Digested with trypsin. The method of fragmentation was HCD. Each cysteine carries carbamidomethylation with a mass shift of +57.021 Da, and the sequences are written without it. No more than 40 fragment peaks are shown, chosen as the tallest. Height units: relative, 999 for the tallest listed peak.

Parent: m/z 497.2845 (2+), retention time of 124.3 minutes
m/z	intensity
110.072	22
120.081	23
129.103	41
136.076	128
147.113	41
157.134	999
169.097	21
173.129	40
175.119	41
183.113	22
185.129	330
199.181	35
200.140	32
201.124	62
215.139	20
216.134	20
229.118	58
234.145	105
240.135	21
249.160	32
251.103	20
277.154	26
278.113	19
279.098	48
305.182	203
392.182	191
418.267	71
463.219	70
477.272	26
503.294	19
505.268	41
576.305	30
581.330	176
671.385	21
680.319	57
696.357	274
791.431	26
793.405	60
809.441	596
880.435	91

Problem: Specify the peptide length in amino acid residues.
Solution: The peptide has 9 residues.

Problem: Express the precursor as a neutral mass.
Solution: The m/z less the proton mass (1.00728), all multiplied by 2, is 992.554 Da.

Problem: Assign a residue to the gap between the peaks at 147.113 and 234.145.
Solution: The gap equals 87.032 and corresponds to serine (S), which has a residue mass of 87.032.

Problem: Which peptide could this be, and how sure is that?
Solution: AILN(deam)YIASK (0.99)

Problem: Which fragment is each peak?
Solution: y1-H2O 129.103, immonium Y 136.076, y1 147.113, a2 157.134, b2 185.129, y4-NH3 2+ 201.124, y2-H2O 216.134, int(LN(deam)) 229.118, y2 234.145, int(YI-CO) 249.160, int(N(deam)Y-CO) 251.103, int(YI) 277.154, int(N(deam)Y) 279.098, y3 305.182, int(LN(deam)Y) 392.182, y4 418.267, int(N(deam)YIA) 463.219, int(ILN(deam)Y) 505.268, b5 576.305, y5 581.330, y6 696.357, y7-H2O 791.431, y7 809.441

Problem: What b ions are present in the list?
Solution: b2 and b5.

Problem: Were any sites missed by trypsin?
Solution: The peptide contains none.

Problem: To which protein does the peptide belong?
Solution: Glutathione S-transferase A1 (GSTA1, P08263), residues 70 to 78 (shared; other genes: 3).

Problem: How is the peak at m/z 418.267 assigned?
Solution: mz=418.267; ion=y4; description=the last 4 residues (IASK), charge 1+